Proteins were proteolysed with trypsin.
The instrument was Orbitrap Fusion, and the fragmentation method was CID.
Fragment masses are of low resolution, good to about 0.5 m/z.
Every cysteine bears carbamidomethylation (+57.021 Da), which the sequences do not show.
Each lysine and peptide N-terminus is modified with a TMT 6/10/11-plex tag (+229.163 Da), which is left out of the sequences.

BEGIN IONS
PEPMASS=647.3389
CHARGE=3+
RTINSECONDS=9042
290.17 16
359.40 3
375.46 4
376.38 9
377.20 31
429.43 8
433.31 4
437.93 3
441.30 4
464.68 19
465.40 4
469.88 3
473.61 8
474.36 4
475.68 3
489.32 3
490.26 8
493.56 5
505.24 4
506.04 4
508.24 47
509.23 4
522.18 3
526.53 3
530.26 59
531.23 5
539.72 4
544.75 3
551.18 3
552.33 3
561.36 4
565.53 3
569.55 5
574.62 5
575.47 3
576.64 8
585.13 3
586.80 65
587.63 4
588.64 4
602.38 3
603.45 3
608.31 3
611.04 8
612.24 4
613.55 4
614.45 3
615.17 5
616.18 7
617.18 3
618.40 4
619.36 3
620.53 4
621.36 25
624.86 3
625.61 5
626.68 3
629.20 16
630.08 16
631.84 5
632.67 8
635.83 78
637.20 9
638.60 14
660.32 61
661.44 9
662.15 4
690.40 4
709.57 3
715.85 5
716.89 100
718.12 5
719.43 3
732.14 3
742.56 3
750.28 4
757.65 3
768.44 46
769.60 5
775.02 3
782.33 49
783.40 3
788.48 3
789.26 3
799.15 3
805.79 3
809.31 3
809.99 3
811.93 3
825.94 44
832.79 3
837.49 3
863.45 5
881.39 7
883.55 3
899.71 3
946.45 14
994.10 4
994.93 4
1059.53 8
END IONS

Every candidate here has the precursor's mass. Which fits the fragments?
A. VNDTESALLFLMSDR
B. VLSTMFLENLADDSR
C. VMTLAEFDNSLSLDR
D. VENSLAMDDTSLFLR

A, which is VNDTESALLFLMSDR. Per candidate, the matched b and y ions number 12 for A, 3 for B, 5 for C and 2 for D.

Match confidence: firm
Peaks accounted for: {"290.17": "y2", "377.20": "y3", "508.24": "y4", "621.36": "y5", "768.44": "y6", "881.39": "y7", "788.48": "b5", "946.45": "b7", "473.61": "b7^2", "1059.53": "b8", "586.80": "b9^2", "660.32": "b10^2", "716.89": "b11^2", "782.33": "b12^2", "825.94": "b13^2", "490.26": "y4-18", "464.68": "b7-18^2", "530.26": "b8^2 or a3", "509.23": "y4 iso1", "769.60": "y6 iso1"}